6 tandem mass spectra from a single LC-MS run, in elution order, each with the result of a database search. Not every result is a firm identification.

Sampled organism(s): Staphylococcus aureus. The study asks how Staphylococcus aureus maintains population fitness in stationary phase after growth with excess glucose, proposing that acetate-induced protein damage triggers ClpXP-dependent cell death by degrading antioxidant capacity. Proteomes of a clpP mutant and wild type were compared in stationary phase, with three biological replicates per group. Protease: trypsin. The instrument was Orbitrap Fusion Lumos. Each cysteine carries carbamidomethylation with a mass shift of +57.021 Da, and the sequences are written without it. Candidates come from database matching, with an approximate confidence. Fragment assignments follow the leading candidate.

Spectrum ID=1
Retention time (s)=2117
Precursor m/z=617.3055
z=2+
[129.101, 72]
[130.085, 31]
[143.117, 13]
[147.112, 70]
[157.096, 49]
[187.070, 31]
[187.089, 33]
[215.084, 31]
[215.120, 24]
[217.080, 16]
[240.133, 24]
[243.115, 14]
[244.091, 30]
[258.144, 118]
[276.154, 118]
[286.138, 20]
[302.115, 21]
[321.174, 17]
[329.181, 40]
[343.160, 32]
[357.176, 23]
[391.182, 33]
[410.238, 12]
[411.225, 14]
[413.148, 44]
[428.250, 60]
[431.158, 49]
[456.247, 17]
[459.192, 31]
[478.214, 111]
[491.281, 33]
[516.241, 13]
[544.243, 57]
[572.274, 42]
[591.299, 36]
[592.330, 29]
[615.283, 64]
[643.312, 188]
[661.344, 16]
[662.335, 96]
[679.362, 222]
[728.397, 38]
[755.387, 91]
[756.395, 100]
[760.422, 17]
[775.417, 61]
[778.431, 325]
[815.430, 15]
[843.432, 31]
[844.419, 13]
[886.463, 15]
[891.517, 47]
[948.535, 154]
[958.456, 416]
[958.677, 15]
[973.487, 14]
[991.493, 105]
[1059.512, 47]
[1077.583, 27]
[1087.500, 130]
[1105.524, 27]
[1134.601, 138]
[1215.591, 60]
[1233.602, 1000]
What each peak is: y1-H2O 129.101, y1-NH3 130.085, y1 147.112, b2-H2O 243.115, y2-H2O 258.144, y2 276.154, y3 391.182, b4 459.192, y4 478.214, b5 572.274, y5 591.299, b6 643.312, y6 662.335, a7 728.397, b7 756.395, y7 775.417, a8 815.430, b8 843.432, y8 886.463, b9 958.456, y9 973.487, b10 1087.500, prec 1233.602
Candidate: M(ox)LSE(-h2o)IAISDEK 20%; or M(ox)LS(-h2o)EIAISDEK 5%
Positional isomers that this scan does not fully resolve.

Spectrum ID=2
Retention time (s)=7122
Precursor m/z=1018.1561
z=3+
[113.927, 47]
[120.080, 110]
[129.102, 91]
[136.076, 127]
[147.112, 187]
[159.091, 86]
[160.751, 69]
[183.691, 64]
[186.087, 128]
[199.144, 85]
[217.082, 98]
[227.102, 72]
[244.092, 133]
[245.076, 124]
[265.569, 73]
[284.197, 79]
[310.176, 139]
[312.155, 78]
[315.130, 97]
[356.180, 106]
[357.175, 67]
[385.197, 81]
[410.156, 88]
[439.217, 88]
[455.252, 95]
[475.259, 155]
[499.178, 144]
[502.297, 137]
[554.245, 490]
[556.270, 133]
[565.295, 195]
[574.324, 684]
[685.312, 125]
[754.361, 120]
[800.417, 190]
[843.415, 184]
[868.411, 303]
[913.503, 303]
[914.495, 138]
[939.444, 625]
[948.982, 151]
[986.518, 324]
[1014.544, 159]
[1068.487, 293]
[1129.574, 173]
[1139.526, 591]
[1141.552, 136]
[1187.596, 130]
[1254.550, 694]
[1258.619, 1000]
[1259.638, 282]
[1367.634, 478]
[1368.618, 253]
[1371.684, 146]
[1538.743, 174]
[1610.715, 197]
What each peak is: F immonium 120.080, y1-H2O 129.102, Y immonium 136.076, y1 147.112, internal AN 186.087, internal TD 217.082, internal PE 227.102, internal NE 244.092, internal DE 245.076, y2 310.176, internal ANE 315.130, internal NEL 357.175, y3 439.217, b3 475.259, y4 554.245, b9++ 565.295, b4 574.324, y6 754.361, b6 800.417, b14++ 843.415, y7 868.411, b7 913.503, y8 939.444, b8 1014.544, y9 1068.487, b9 1129.574, y10 1139.526, b20-NH3++ 1141.552, y11 1254.550, b10 1258.619, y12 1367.634, y14 1610.715
Candidate: FK(but)EVPELTDEIANELDAEANTVDEYK 45%

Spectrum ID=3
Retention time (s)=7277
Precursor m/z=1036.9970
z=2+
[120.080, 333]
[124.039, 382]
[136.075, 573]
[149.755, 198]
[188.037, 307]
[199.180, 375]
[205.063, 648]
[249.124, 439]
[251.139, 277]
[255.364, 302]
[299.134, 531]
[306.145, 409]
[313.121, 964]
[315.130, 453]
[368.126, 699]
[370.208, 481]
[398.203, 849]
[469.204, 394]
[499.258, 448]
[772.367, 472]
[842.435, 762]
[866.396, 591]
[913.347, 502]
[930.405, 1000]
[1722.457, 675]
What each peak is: F immonium 120.080, Y immonium 136.075, a2 199.180, y2-CH4SO 249.124, internal PSN 299.134, y3-CH4SO 306.145, y2 313.121, internal AQD 315.130, internal YGM(ox) 368.126, internal PSNV 398.203, b8 842.435, y8 930.405
Candidate: LLTEAQDALSTPSNVYGM(ox)F 60%

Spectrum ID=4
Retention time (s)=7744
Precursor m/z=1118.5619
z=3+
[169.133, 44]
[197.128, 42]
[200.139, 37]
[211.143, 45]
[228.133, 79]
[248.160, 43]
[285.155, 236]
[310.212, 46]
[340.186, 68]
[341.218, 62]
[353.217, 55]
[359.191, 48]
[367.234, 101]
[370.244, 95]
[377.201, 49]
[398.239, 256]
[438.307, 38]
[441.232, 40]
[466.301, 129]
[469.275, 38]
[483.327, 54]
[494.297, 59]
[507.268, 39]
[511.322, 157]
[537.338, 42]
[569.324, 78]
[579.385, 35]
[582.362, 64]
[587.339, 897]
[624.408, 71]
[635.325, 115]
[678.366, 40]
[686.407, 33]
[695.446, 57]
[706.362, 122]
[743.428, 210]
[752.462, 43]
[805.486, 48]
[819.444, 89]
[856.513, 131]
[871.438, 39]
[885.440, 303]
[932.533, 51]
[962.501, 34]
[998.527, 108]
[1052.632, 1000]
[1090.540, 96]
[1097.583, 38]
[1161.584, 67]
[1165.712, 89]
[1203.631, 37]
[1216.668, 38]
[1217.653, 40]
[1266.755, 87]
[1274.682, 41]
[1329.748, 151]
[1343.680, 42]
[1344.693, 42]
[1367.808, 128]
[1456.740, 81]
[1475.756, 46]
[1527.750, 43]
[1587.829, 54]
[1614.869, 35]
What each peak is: a2 200.139, b2 228.133, b3 341.218, y8 885.440, y9 998.527, y10 1097.583
Candidate: LNIPIVGIVDTNCDPDEIDYVIPAND(me)DAIR 15%; or LNIPIVGIVDTNCDPDEIDYVIPANDD(me)AIR 15%; or LNIPIVGIVDTNCDPDEIDYVIPANDDAIR(me) 5%
Positional isomers that this scan does not fully resolve.

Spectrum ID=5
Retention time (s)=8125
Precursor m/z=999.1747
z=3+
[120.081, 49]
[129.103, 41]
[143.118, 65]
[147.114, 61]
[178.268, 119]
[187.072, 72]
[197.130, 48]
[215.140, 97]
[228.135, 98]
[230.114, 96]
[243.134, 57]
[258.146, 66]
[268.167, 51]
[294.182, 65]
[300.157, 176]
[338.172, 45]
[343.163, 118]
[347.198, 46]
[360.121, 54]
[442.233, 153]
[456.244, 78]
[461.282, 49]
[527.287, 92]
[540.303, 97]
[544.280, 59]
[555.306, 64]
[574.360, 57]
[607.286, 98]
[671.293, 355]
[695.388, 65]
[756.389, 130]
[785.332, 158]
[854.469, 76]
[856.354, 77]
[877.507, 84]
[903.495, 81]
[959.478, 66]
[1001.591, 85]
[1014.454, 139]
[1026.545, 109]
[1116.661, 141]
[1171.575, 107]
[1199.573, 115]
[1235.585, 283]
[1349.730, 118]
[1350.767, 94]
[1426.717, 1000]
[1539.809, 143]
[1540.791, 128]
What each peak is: F immonium 120.081, b2 187.072, b3 300.157, y6-CH4SO 607.286, y6 671.293, y7 785.332, y8 856.354, b9 1026.545, b13 1426.717, b14 1539.809
Candidate: DALLEELNKGDLDLIILNFANPDM(ox)VGH 90%
Modifications: oxidation on M24 | Formula: C132H211N33O44S | Intensity explained: 39% | Organism: Staphylococcus aureus

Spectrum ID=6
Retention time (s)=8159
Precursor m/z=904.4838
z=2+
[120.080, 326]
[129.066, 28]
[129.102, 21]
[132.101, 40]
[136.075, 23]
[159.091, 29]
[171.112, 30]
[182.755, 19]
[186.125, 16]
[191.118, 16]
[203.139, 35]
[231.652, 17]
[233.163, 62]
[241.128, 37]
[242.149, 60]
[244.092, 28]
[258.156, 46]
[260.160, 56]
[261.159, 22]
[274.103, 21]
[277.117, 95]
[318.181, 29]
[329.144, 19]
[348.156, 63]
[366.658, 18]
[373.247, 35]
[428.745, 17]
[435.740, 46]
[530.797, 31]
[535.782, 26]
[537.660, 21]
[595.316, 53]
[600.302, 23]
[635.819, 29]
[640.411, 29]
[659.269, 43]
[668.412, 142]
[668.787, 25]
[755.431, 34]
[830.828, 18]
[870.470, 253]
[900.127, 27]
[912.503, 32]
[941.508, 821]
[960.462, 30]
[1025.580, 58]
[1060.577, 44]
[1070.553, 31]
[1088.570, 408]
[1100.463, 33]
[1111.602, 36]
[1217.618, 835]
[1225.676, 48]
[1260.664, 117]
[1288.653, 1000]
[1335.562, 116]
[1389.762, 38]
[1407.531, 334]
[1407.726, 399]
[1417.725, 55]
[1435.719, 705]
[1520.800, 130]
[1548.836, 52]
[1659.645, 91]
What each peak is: F immonium 120.080, internal GA 129.066, y1 132.101, internal IG 171.112, y2 203.139, internal FI-CO 233.163, b2-NH3 241.128, y3-H2O 242.149, b2 258.156, y3 260.160, internal FI 261.159, internal SDA 274.103, internal FE 277.117, internal FIG 318.181, internal AFE 348.156, y4 373.247, b8++ 435.740, b10-H2O++ 535.782, b11-H2O++ 600.302, b12-H2O++ 635.819, a6 640.411, b6 668.412, b7 755.431, b8 870.470, b9 941.508, a10 1060.577, b10-H2O 1070.553, b10 1088.570, b11 1217.618, a12 1260.664, b12 1288.653, a13 1407.726, b13-H2O 1417.725, b13 1435.719
Candidate: TRPSLISDAFEAFIGAL 99%
Modifications: none | Formula: C83H130N20O25 | Intensity explained: 81% | Organism: Staphylococcus aureus